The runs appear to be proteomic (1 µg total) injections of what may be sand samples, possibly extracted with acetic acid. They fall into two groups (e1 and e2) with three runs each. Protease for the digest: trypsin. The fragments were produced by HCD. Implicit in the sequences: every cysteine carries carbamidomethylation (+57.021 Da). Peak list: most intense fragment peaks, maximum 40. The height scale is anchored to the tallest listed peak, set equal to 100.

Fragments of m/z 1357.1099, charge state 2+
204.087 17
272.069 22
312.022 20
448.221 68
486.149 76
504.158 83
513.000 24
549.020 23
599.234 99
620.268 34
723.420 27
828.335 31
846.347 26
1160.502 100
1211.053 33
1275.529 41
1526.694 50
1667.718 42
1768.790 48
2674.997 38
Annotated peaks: y3 +WDK (448.221), y5 +GD (620.268), y9 (1160.502), y10 +D (1275.529), y15 (1768.790), b2 +CQ(-17.03) (272.069), b4 +MT (504.158), b7 +LQT (846.347), b4-H2O (486.149), b5-H2O (599.234), b7-H2O (828.335)
Assignment: CQ(-17.03)MTLQTVTAALHDPEQWGDWDK (low, 40%)
Observed mass: 2712.205 Da